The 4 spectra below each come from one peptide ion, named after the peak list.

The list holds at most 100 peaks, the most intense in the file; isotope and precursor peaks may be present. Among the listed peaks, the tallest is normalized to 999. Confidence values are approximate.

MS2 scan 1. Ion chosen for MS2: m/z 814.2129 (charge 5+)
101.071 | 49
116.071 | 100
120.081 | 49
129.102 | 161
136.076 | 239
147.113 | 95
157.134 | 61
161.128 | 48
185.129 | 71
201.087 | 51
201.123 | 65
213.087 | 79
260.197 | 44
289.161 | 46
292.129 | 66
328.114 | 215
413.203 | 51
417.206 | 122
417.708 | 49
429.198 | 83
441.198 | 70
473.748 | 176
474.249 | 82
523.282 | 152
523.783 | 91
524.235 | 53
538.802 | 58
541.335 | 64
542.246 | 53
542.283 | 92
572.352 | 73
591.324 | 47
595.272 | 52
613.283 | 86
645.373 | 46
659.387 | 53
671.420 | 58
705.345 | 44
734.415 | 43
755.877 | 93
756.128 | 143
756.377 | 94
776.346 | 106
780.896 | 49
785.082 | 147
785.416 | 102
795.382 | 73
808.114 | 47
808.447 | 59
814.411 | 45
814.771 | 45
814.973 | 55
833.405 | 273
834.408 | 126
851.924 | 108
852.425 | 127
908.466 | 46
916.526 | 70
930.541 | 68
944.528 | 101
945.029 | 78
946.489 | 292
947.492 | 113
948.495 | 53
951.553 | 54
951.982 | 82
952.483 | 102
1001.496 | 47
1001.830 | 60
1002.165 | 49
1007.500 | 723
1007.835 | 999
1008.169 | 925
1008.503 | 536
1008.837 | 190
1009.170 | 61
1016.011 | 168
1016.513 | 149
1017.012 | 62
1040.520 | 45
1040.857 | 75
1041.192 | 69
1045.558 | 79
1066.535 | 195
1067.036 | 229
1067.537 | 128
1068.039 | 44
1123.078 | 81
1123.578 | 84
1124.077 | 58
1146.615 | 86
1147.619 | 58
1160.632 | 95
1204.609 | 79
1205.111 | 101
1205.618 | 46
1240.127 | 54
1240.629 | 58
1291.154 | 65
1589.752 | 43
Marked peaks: y1 +K 147.113, y14 1589.752, y14 2+ 795.382, y15 2+ +I 851.924, y16 2+ +L 908.466, y17 2+ +S 951.982, y19 2+ +GA 1016.011, y20 2+ +T 1066.535, y21 2+ +I 1123.078, y22 2+ +Y 1204.609, y23 2+ +A 1240.127, y28 3+ 1007.500, y29 3+ +V 1040.520, b2 +IA 185.129, b4 +DE 429.198, b5 +I 542.283, b6 +Y 705.345, b7 +Q 833.405, b8 +I 946.489, b9 +V 1045.558, y1-H2O 129.102, a2 157.134, precursor 4+ 1017.012, internal SL 201.123, internal PD 213.087, internal YQ 292.129, internal PDD 328.114, internal PDDL 441.198, internal PDDLT 542.246, internal PDDLTA 613.283, immonium Q 101.071, immonium F 120.081, immonium Y 136.076, b7 M+1 834.408, y15 2+ M+1 852.425, b8 M+1 947.492, b8 M+2 948.495, y17 2+ M+1 952.483, y28 3+ M+1 1007.835, y28 3+ M+2 1008.169, y28 3+ M+3 1008.503, y19 2+ M+1 1016.513, y29 3+ M+1 1040.857, y29 3+ M+2 1041.192, y20 2+ M+1 1067.036, y20 2+ M+2 1067.537, y20 2+ M+3 1068.039, y21 2+ M+1 1123.578, y21 2+ M+2 1124.077, y22 2+ M+1 1205.111, y22 2+ M+2 1205.618, y23 2+ M+1 1240.629
Peptide call: IADEIYQIVPDDLTAYITGASLINQDFAHSSEEGLKK selected as M+2
Posterior probability: 99%
PTMs: none
Molecular formula: C181H282N44O62
Bond coverage: 17 of 36
Residues whose order the peaks leave open: I1-A2, D3-E4, P10-T14, G19-A20, N24-K36

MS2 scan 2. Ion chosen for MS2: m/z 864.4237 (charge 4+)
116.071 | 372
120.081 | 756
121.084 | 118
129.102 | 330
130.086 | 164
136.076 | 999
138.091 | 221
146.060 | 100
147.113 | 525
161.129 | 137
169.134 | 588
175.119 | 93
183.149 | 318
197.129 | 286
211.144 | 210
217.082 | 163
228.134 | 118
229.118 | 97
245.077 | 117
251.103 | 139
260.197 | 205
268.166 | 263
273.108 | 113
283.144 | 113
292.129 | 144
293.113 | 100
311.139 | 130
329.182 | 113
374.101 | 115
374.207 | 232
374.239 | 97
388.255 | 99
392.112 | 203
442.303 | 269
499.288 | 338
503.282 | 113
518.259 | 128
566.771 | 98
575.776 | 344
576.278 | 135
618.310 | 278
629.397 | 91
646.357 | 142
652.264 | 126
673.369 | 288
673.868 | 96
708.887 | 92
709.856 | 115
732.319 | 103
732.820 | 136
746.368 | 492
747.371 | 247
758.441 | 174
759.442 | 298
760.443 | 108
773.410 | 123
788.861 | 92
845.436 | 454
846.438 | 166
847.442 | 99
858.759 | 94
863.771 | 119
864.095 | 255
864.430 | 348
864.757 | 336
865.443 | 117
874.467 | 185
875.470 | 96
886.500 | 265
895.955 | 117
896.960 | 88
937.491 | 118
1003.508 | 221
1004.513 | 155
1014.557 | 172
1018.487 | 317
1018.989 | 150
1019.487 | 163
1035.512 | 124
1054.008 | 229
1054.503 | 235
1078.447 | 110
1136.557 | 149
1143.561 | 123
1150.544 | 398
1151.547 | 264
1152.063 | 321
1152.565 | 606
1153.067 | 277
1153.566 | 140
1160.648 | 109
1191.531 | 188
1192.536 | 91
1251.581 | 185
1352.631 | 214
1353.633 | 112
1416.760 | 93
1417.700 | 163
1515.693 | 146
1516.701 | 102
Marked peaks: y1 +K 147.113, y2 +L 260.197, y3 +N 374.239, y4 +E 503.282, y5 +D 618.310, y6 +Q 746.368, y7 +V 845.436, b3 +KAE 329.182, b5 +GI 499.288, b6 +F 646.357, b7 +I 759.442, b8 +D 874.467, b18 2+ 1054.008, y1-H2O 129.102, y1-NH3 130.086, internal PVA 268.166, internal PIY 374.207, immonium F 120.081, immonium Y 136.076, immonium F M+1 121.084, y6 M+1 747.371, b7 M+1 760.443, y7 M+1 846.438, y7 M+2 847.442, b8 M+1 875.470, b18 2+ M+1 1054.503
Peptide call: KAEGIFIDEMPVAPIYFYTDTWVQDENLK with a sodium ion in place of a proton (+21.982 Da); the site is not settled
Posterior probability: 90%

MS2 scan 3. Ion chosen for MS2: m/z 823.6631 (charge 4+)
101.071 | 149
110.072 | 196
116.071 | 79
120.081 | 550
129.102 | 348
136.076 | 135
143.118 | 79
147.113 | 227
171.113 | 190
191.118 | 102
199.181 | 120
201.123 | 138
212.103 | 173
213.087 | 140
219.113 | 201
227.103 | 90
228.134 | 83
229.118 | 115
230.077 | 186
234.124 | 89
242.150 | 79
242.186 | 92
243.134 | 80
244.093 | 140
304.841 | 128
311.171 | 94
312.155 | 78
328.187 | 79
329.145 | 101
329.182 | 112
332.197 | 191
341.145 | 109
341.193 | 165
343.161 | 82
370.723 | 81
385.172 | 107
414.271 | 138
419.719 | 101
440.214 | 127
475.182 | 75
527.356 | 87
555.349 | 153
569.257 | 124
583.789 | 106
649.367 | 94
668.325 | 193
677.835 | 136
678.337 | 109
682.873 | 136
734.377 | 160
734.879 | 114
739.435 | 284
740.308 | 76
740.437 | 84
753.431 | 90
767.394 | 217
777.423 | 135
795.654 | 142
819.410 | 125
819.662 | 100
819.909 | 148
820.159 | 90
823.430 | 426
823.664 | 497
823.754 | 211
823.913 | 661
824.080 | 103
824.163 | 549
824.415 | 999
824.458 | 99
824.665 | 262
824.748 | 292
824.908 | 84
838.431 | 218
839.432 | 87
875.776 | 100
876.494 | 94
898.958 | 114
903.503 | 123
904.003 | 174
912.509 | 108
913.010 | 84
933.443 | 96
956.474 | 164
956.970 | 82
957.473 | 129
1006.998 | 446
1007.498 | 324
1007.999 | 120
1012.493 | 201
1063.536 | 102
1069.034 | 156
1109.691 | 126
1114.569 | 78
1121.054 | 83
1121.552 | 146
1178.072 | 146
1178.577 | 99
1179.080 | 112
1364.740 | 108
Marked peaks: y1 +K 147.113, y3 +HG 341.193, y8 933.443, y16 2+ 898.958, y17 2+ +D 956.474, y18 2+ +T 1006.998, y19 2+ +L 1063.536, y20 2+ +D 1121.054, y21 2+ +N 1178.072, b2 +NP 212.103, b3 +E 341.145, b4 +V 440.214, b5 +E 569.257, b6 +V 668.325, b7 +V 767.394, b8 +A 838.431, y1-H2O 129.102, precursor-NH3 4+ 819.410, precursor 4+ 823.664, internal VEV 328.187, internal VND 329.145, internal NDL 343.161, immonium Q 101.071, immonium H 110.072, immonium Y 136.076, precursor-NH3 4+ M+1 819.662, precursor-NH3 4+ M+2 819.909, precursor-NH3 4+ M+3 820.159, precursor 4+ M+1 823.913, precursor 4+ M+2 824.163, precursor 4+ M+3 824.415, b8 M+1 839.432, y17 2+ M+1 956.970, y17 2+ M+2 957.473, y18 2+ M+1 1007.498, y18 2+ M+2 1007.999, y20 2+ M+1 1121.552, y21 2+ M+1 1178.577, y21 2+ M+2 1179.080
Peptide call: NPEVEVVAVNDLTDANMLAHLLQYDSVHGK
Posterior probability: 99%
PTMs: none
Molecular formula: C143H227N39O48S
Bond coverage: 16 of 29
Residues whose order the peaks leave open: N1-P2, A15-L22, Q23-V27, H28-G29

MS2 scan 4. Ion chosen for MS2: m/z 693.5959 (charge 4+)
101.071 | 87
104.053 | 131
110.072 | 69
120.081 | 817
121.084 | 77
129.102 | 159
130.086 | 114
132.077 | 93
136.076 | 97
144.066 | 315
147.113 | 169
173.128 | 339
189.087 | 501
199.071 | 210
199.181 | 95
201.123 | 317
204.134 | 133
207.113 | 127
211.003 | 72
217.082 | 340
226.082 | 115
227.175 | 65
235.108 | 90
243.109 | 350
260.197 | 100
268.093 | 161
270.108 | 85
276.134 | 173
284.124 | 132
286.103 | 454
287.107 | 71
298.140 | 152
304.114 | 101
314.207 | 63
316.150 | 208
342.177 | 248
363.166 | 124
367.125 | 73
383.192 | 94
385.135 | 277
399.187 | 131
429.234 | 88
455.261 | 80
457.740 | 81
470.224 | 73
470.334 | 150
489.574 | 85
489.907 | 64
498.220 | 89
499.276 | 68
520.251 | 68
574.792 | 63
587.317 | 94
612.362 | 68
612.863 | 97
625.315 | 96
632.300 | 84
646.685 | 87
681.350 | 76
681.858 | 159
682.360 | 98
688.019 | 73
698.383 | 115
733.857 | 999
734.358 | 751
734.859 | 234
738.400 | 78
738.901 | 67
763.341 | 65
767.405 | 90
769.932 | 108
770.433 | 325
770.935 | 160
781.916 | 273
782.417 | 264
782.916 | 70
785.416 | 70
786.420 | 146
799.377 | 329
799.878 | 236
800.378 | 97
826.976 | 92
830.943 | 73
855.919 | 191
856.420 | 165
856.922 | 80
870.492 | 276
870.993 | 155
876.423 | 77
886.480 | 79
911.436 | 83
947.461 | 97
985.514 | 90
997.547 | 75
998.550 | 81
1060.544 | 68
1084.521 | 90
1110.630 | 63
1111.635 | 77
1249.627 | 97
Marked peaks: y1 +K 147.113, y2 +G 204.134, y7 632.300, y8 +M 763.341, y9 +L 876.423, y10 +A 947.461, y11 +H 1084.521, y15 2+ 733.857, y15 3+ 489.574, y16 2+ +M 799.377, y17 2+ +L 855.919, b2 +NQ 243.109, b3 +V 342.177, b4 +L 455.261, b7 +SGV 698.383, b8 +S 785.416, b10 +FQ 1060.544, y1-H2O 129.102, y1-NH3 130.086, y18-NH3 2+ 911.436, b2-NH3 226.082, b7-NH3 681.350, b8-H2O 767.405, internal PGE 284.124, internal SFQ 363.166, internal PGEV 383.192, internal PGEVH 520.251, immonium Q 101.071, immonium M 104.053, immonium H 110.072, immonium F 120.081, immonium F M+1 121.084, y15 3+ M+1 489.907, b7-NH3 M+1 682.360, y15 2+ M+1 734.358, y15 2+ M+2 734.859, b8 M+1 786.420, y16 2+ M+1 799.878, y16 2+ M+2 800.378, y17 2+ M+1 856.420, y17 2+ M+2 856.922
Peptide call: NQVLSGVSFQLMPGEVHALMGENGAGK selected as M+1
Posterior probability: 99%
PTMs: none
Molecular formula: C119H192N34O38S2
Bond coverage: 15 of 26
Residues whose order the peaks leave open: N1-Q2, S5-V7, F9-Q10, P13-V16, G21-A25

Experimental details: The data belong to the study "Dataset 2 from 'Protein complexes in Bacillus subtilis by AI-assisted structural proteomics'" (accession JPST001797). Source organism: Bacillus subtilis subsp. subtilis str. 168. Proteins were subjected to digestion with trypsin. Acquired on Q Exactive HF.